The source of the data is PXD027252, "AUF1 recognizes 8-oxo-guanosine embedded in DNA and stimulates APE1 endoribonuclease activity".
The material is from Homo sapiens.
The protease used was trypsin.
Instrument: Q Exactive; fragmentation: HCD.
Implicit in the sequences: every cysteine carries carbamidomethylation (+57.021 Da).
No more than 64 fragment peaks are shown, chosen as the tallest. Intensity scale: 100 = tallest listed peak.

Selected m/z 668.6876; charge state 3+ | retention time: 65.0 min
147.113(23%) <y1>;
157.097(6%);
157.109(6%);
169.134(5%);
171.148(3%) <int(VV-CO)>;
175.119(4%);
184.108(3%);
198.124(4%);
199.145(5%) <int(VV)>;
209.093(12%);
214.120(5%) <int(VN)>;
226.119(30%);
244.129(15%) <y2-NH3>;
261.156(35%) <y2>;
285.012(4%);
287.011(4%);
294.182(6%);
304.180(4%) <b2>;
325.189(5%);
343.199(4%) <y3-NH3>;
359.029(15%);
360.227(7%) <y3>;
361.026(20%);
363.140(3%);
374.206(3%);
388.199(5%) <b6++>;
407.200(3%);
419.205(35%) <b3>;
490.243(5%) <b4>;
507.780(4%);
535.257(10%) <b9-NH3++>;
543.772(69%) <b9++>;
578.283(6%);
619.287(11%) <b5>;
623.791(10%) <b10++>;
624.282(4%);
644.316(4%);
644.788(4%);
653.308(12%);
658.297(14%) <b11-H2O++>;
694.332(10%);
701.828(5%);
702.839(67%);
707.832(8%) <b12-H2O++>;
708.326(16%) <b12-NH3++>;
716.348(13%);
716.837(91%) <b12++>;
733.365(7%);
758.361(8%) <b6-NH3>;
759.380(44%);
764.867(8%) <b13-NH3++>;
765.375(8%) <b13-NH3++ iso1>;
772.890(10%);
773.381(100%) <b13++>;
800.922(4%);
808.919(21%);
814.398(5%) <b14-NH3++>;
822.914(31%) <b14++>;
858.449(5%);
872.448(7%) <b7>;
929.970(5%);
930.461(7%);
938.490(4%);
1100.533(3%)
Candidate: RFDAERPVDCSVIVVNK
Probability correct: 99%
Mods: only the fixed ones
Precursor mass error: +7.5 ppm
Explained intensity: 59%
Backbone bonds with an ion: 13 of 16
Neutral mass: 2003.041 Da